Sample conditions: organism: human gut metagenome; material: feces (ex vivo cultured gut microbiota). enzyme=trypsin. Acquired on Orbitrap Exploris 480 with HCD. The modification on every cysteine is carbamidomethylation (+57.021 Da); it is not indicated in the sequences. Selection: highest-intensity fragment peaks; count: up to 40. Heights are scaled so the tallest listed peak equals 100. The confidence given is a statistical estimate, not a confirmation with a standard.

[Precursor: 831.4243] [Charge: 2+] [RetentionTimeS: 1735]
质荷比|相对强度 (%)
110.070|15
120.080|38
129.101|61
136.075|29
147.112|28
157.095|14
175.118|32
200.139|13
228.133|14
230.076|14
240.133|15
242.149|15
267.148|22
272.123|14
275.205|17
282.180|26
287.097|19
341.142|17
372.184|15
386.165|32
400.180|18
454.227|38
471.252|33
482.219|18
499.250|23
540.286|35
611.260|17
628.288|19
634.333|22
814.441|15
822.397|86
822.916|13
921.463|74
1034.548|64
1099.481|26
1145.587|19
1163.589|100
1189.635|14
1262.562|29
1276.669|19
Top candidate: VGDNIEIVGMTEEKK (confidence 0.99)
Elemental formula: C70H120N18O26S
Monoisotopic mass: 1660.8342 Da
Matched intensity: 66%
Order taken from the database: V1-G2, G9-M10, T11-E13
Annotation: a2 (129.10); y1 (147.11); b2 (157.10); NI-CO internal (200.14); NI internal (228.13); DN internal (230.08); b3 (272.12); y2 (275.21); GDN internal (287.10); b4 (386.17); GDNI internal (400.18); a5 (471.25); b5-NH3 (482.22); b5 (499.25); b6-NH3 (611.26); b6 (628.29); y5 (634.33); y7 (822.40); prec-NH3²⁺ (822.92); y8 (921.46); y9 (1034.55); y10-H2O (1145.59); y10 (1163.59); y11 (1276.67)